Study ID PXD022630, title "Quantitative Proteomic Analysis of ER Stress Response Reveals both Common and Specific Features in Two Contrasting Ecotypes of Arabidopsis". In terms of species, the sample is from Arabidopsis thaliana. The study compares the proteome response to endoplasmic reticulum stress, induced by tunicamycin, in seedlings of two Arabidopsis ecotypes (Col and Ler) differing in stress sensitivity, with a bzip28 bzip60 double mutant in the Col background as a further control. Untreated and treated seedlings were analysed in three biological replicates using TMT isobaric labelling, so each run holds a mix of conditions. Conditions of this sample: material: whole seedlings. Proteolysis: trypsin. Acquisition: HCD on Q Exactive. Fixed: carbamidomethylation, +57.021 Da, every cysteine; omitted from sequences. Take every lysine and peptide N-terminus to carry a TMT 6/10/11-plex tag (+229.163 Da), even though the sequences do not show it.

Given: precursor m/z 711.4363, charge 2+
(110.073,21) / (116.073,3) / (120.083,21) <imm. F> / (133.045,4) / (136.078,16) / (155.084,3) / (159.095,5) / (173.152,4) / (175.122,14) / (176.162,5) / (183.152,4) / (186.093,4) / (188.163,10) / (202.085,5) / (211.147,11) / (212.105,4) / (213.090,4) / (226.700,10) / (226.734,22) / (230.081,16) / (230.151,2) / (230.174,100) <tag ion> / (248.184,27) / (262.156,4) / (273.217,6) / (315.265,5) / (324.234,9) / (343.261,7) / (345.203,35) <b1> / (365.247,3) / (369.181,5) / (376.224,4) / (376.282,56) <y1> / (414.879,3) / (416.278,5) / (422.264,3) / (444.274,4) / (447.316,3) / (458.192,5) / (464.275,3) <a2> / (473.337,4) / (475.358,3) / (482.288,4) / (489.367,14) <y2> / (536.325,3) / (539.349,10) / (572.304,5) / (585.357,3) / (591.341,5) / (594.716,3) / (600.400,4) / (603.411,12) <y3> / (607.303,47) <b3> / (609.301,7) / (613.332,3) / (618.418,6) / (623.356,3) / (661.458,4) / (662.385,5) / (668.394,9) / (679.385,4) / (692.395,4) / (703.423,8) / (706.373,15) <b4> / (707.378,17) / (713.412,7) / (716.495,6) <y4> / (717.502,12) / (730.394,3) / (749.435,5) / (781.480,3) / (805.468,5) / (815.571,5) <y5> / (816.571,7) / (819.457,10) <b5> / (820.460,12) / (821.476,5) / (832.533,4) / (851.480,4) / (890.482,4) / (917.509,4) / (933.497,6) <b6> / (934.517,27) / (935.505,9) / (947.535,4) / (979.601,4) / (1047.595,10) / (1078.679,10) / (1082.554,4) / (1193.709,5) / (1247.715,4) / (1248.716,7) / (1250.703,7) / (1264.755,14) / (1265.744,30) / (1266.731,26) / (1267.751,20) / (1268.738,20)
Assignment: DFDVLNLK
Estimated probability: 99%
Formula: C60[13C]8H110N12[15N]2O18
Calculated mass: 1420.8332 Da
Error: +17.5 ppm
Order taken from the database: F2-D3